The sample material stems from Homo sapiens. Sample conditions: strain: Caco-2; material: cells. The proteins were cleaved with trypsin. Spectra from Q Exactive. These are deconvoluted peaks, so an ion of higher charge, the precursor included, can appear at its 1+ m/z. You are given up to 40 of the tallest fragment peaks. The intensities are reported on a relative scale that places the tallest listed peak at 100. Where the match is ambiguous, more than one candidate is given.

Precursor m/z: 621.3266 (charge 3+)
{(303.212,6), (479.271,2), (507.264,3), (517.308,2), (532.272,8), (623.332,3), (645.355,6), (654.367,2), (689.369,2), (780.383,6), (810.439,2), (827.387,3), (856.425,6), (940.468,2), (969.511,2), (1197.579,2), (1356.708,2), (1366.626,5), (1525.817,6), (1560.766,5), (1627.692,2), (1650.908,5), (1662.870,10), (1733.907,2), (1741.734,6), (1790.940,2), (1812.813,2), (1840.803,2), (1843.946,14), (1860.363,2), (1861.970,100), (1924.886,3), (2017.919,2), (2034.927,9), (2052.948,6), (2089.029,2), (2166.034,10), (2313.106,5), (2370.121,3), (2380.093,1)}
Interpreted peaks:
ion	m/z
y2	303.212
a6	479.271
b6	507.264
y4	517.308
y5	654.367
b8	780.383
y7	856.425
y8	969.511
y13	1525.817
y14	1662.870
y15	1733.907
y16	1790.940
parent	1861.970
Peptide: AGAHGLLC[Carbamidomethyl]LLSDHVDKR - confident
PTMs: carbamidomethylation on C8; Molecular formula: C79H132N26O24S; Calculated mass: 1860.9629 Da; Matched intensity: 57%; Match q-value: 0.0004; From protein: Glyoxylate reductase/hydroxypyruvate reductase (GRHPR, Q9UBQ7); Position in protein: 50-66; Taxon: Homo sapiens